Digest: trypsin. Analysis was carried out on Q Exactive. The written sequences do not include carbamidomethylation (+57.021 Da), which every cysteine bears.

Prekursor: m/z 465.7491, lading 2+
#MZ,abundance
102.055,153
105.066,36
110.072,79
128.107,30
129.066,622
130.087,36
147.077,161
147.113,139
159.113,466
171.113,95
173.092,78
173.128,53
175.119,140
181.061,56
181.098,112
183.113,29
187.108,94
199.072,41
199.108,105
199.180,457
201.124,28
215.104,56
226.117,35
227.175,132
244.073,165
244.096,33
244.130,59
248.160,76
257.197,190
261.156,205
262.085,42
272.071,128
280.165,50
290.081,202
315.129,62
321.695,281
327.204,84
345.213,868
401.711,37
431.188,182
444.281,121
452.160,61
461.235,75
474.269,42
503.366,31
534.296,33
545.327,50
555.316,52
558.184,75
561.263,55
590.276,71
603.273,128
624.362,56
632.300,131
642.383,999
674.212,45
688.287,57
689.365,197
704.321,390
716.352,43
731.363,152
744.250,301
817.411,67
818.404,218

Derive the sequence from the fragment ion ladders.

From precursor m/z 465.7491 and charge 2+, the neutral mass comes to 929.484 Da.

y ions read from the C-terminal end; the starting point is water plus a proton (19.018):
y1 147.113: +128.095 = K
y2 261.156: +114.043 = N
y4 461.235: +200.079 = possibly A + E
y5 590.276: +129.041 = E
y6 704.321: +114.045 = N
y7 817.411: +113.090 = L/I
Going from the last y ion to the whole peptide (MH+): 113.08 = L/I

From these steps alone: LLNE[200.079 Da]NK. Any L could be I.

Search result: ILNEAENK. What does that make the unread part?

200.079 = AE (calculated 200.080)
Whole peptide: calculated 929.482 Da, measured 929.484.

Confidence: 99%
Annotated peaks:
102.055,E immonium
130.087,y1-NH3+
147.113,y1+
199.180,a2+
227.175,b2+
244.130,y2-NH3+
261.156,y2+
461.235,y4+
590.276,y5+
704.321,y6+
817.411,y7+
Probably co-isolated: ECPTVPTK, charge 2, m/z 466.23; its peaks: y2+ 248.160, b2+ 290.081, y3+ 345.213, y4+ 444.281, y5+ 545.327, y6+ 642.383